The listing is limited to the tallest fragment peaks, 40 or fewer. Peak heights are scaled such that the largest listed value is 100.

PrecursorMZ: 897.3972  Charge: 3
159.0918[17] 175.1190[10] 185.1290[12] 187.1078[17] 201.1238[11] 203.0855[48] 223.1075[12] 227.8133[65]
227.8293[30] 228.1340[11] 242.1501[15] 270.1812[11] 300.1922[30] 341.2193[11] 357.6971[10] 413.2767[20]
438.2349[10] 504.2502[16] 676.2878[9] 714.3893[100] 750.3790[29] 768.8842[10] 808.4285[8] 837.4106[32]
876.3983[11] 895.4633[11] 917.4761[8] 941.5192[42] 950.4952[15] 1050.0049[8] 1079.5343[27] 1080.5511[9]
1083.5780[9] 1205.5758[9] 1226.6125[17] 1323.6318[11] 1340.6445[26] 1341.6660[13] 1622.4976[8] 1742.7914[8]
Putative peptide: MEDDTVFSDDPVATAQHWVNEGAR
ID confidence: about even, 60%
Fragment assignments: 159.0918 -> imm W | 175.1190 -> y1 | 1050.0049 -> y19++
Likely co-fragmented peptide: SVILVTGYTDNTGNDSINIPLSQNR, 3+, precursor 897.79. Ions: 187.1078 -> b2 | 300.1922 -> b3 | 413.2767 -> b4 | 504.2502 -> y4 | 714.3893 -> y6 | 941.5192 -> y8

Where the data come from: enzyme=trypsin. Instrument = Orbitrap Exploris 240.